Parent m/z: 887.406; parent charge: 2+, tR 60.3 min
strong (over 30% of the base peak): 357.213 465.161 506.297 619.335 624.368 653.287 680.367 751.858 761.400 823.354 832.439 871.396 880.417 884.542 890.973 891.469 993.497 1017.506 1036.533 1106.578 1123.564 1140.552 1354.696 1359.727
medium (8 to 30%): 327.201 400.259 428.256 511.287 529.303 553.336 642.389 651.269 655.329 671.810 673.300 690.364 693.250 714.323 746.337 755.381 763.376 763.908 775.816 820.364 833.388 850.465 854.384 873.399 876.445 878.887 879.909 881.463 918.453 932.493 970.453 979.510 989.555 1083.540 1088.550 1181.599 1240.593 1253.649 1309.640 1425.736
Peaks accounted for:
ion	m/z
y(5)	619.34
y(6)	690.36
y(7)	761.40
y(8)	832.44
y(9)	979.51
y(10)	1036.53
y(11)	1123.56
y(12)	1309.64
y(12) 2+	655.33
b(4)	465.16
p-NH3 2+	878.89
Leading candidate: FDSDWSGFAAATELEK
Certainty: 99%
Modified residues: none
Elemental formula: C80H112N18O28
Matched intensity: 20%
Backbone bonds with an ion: 8 of 15
Precursor neutral mass: 1772.797 Da

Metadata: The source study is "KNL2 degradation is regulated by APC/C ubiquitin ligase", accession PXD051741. Sample species: Arabidopsis thaliana. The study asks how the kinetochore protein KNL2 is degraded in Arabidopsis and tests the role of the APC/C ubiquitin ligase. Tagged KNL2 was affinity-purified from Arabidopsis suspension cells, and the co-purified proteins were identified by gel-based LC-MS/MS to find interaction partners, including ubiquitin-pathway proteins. Recorded for this sample: extract: IgG bead affinity purification, in-gel tryptic digest. Digested with trypsin. The experiment used maXis as its mass spectrometer.